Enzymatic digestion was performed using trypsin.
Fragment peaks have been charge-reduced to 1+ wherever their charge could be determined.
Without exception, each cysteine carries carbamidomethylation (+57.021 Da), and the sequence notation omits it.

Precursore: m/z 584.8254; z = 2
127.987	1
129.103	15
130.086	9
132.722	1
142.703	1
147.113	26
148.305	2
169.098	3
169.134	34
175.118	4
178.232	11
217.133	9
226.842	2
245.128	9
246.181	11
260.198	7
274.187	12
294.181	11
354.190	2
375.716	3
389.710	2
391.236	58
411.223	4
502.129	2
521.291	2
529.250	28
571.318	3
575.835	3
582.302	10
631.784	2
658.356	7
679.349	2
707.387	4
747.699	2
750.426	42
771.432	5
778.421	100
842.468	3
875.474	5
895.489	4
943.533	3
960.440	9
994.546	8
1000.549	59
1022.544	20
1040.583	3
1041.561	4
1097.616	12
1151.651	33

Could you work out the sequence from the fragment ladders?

Precursor at m/z 584.8254 and 2+, hence neutral mass 1167.636 Da.

y-ion ladder, read starting at the C-terminus, from H2O plus a proton (19.018):
y1 147.113: +128.095 = K
y2 294.181: +147.068 = F
y3 391.236: +97.055 = P
y ion 1000.549: +609.313 = an unassigned stretch
y ion 1097.616: +97.067 = P
The whole peptide (MH+) lies 71.03 above the last y ion, matching A

With a proton (1.007) as the starting point, the b ladder from the N-terminus reads:
b2 169.098: +168.091 = a gap, perhaps A + P
b ion 582.302: +413.204 = an unassigned stretch
b ion 679.349: +97.047 = P
b ion 778.421: +99.072 = V
b ion 875.474: +97.053 = P
b ion 1022.544: +147.070 = F
From the last b ion to the whole peptide (MH+, less water): 128.09 = K

Putting the steps together: AP{413.204}PVPFK. This is not a full sequence.

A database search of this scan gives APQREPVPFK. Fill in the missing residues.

413.204: QRE, 413.202 by calculation
The peptide's calculated mass is 1167.640 Da.

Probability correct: 99%
Interpreted peaks:
- y1 +K, 147.113
- y2 +F, 294.181
- y3 +P, 391.236
- y8, 1000.549
- y9 +P, 1097.616
- b2 +AP, 169.098
- b5 +QRE, 582.302
- b6 +P, 679.349
- b7 +V, 778.421
- b7(2+), 389.710
- b8 +P, 875.474
- b9 +F, 1022.544
- y1-H2O, 129.103
- y1-NH3, 130.086
- a7, 750.426
- a9, 994.546
- int. PF-CO, 217.133
- int. PF, 245.128
- int. PQREPV, 707.387